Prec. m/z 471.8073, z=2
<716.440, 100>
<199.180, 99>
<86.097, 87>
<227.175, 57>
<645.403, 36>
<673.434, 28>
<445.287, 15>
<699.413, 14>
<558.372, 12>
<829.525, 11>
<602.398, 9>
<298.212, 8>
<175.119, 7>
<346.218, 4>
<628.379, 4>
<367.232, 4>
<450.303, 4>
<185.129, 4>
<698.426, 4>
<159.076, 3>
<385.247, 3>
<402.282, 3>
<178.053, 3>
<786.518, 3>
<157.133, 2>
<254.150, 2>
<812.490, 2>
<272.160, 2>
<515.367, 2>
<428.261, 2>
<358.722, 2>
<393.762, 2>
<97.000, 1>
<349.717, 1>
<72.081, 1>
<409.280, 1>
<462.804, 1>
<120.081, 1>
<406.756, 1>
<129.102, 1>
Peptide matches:
1) LLASLVK[+43.0058]R (confidence 0.90)
Modified residues: carbamylation on K7
Chemical formula: C42H79N13O11
Calculated mass: 941.6022 Da
Intensity explained: 90%
Bonds covered: 7 of 7
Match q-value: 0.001
Neutral mass: 941.600 Da
Peaks accounted for: 716.440 y6; 199.180 a2; 86.097 immonium L/I; 227.175 b2; 645.403 y5; 445.287 y3; 699.413 y6-NH3; 558.372 y4; 829.525 y7; 298.212 b3; 175.119 y1; 346.218 y2; 628.379 y5-NH3; 367.232 b4-H2O; 185.129 int(LA); 698.426 y6-H2O; 159.076 int(AS); 385.247 b4; 157.133 int(LA-CO); 254.150 int(LAS-H2O); 812.490 y7-NH3; 272.160 int(LAS); 428.261 y3-NH3; 358.722 y6²⁺; 349.717 y6-H2O²⁺; 72.081 immonium V; 462.804 prec-H2O²⁺; 406.756 y7-NH3²⁺

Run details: The analysed material came from Homo sapiens. The study asks how the E3 ubiquitin ligase SMURF2 binds, ubiquitinates and regulates the transcriptional corepressor KAP1. FLAG-KAP1 was co-expressed in HEK293T cells with wild-type SMURF2, catalytically inactive SMURF2 (CG) or an empty MYC vector. FLAG-KAP1 complexes were immunoprecipitated and analysed by mass spectrometry to define the KAP1 interactome and its ubiquitination. Recorded for this sample: strain: HEK293T; material: cells; genotype: FLAG-KAP1 overexpression. The protease used was trypsin. Data were collected with HCD fragmentation on Q Exactive.